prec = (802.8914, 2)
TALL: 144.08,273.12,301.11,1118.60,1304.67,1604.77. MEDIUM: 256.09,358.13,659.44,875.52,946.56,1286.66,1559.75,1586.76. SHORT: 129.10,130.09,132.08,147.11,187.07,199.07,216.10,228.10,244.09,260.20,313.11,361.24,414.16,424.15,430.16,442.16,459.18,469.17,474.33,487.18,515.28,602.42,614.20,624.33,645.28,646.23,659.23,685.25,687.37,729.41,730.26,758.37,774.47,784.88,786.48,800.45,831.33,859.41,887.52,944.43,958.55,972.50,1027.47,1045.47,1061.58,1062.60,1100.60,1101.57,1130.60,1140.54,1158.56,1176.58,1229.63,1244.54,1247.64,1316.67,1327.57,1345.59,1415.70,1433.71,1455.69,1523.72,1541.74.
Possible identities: no reliable match
Precursor neutral mass: 1603.768 Da

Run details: The biological material was derived from Flavobacterium johnsoniae. Cells cross-linked with DSSO, lysed in DDM, anti-GFP agarose pull-down, short SDS-PAGE stacking, in-gel trypsin digest; nanoLC C18 50 cm, Q Exactive Plus, data-dependent top-10 HCD, label-free quantification. Digestion enzyme: trypsin. Spectrometer: Q Exactive Plus. The software merged each recognised isotope cluster into one peak at charge 1.